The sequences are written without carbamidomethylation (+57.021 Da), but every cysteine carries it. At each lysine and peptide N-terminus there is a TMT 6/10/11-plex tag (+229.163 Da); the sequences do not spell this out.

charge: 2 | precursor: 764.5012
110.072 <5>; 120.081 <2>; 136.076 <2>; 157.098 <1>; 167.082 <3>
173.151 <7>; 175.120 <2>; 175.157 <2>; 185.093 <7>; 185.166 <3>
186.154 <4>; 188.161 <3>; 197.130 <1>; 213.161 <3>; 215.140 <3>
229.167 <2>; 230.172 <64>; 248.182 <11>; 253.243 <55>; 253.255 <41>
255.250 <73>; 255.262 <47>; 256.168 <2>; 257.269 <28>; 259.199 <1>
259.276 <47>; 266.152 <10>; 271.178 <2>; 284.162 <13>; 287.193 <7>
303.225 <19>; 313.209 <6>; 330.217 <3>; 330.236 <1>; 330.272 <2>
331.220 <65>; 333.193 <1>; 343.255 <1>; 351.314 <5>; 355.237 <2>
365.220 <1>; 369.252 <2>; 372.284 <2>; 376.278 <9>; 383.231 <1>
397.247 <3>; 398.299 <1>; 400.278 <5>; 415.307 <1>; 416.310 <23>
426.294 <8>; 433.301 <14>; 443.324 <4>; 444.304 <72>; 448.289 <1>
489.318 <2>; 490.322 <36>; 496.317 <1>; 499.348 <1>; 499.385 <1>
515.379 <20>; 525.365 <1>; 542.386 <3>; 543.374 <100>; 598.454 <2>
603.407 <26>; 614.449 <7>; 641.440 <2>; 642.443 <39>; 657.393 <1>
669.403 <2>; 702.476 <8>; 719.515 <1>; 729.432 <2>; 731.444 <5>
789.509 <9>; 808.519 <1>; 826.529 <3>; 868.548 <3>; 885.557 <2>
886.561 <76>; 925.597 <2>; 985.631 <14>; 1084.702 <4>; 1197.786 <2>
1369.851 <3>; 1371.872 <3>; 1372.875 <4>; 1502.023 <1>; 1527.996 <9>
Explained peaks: internal PS-CO 157.098; internal PS-H2O 167.082; internal PS 185.093; internal IV-CO 185.166; internal VP 197.130; internal IV 213.161; intact tag 230.172; internal VPS-H2O 266.152; internal VPS 284.162; a1 303.225; b1 331.220; y1 376.278; internal VVPS 383.231; internal PSVI 397.247; a2 416.310; b2-H2O 426.294; y2 433.301; b2 444.304; y3 490.322; a3 515.379; b3-H2O 525.365; b3 543.374; y4 603.407; a4 614.449; b4 642.443; y5 702.476; y6 789.509; b6-H2O 808.519; b6 826.529; y7-H2O 868.548; y7 886.561; b7 925.597; y8 985.631; y9 1084.702; y10 1197.786; precursor 1527.996
Putative IDs:
#1 TIVVPSVIGGK [99%]
PTMs: only the fixed ones; Intensity explained: 62%; Backbone bonds with an ion: 10 of 10; Peptide ends: one end was not made by the enzyme; Stretches of unproven order: none

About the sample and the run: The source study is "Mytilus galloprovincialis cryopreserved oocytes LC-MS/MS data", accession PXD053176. The sample was sourced from Mytilus galloprovincialis. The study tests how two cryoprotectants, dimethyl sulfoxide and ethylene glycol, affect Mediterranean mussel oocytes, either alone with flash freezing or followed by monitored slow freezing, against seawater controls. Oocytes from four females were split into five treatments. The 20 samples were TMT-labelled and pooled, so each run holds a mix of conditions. Recorded for this sample: material: oocytes; multiplexed conditions: seawater control, DMSO 1.5 M, ethylene glycol 1.5 M, each cryoprotectant with flash freezing or monitored slow freezing; fraction: 8. The digestion used trypsin. Instrument = LTQ Orbitrap Elite.